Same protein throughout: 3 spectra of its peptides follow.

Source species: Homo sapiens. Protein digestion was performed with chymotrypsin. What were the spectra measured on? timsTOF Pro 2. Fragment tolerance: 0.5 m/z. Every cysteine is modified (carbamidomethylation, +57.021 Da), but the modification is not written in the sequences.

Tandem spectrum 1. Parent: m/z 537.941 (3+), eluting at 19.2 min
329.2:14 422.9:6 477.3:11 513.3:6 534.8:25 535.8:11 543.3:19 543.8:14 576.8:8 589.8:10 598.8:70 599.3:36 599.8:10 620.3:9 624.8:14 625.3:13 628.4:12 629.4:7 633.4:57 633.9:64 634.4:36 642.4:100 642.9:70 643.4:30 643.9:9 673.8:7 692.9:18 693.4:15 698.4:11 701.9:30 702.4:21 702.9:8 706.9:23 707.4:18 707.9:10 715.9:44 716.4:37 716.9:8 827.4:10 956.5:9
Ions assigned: y2 +FY = 329.2 | b6 = 625.3 | b9^2 +VND = 477.3 | b10^2 +D = 534.8 | b11^2 +Q = 598.8 | b12^2 +S = 642.4 | b13^2 +F = 715.9 | b11-18^2 = 589.8 | b12-18^2 = 633.4 | b13-18^2 = 706.9
Candidates:
  IKGGRIVNDDQSFY: 99%

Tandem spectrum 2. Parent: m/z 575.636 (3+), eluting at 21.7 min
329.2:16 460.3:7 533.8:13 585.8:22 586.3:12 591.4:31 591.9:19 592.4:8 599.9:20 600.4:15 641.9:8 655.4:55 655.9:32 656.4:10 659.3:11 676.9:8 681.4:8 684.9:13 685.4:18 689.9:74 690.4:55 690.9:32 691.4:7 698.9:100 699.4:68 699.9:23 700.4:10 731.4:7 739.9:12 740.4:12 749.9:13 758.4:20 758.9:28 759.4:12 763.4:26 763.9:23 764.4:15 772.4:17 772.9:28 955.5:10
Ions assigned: y2 +FY = 329.2 | y5 +DQS = 659.3 | y13^2 = 749.9 | b10^2 = 533.8 | b11^2 +D = 591.4 | b12^2 +Q = 655.4 | b13^2 +S = 698.9 | b14^2 +F = 772.4 | b13-18^2 = 689.9 | b14-18^2 = 763.4
Candidates:
  LIKGGRIVNDDQSFY: 99%

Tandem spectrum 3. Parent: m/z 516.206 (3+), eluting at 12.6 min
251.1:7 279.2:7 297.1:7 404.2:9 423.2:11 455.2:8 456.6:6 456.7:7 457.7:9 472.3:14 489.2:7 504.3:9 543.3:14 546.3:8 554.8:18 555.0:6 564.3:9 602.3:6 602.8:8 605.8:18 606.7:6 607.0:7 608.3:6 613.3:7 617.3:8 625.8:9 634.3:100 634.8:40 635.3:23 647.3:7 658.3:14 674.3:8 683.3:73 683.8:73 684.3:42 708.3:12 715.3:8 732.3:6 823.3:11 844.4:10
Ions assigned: y2 +DY = 297.1 | y4 +CC = 617.3 | b3 +REW = 472.3 | b4 +A = 543.3 | b5 +D = 658.3 | b6 +G = 715.3 | b10^2 = 625.8 | b11^2 +D = 683.3 | y2-18 = 279.2 | b3-17 = 455.2 | b8-18^2 = 456.7 | b11-18^2 = 674.3
Candidates:
  REWADGKSCCDY: 99%

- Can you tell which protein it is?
  Dihydropyrimidinase-related protein 3 (DPYSL3, Q14195).

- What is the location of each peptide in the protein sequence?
  LIKGGRIVNDDQSFY (18-32), IKGGRIVNDDQSFY (19-32), REWADGKSCCDY (124-135).

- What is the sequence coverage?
  covered=27; length=570 residues; coverage=5%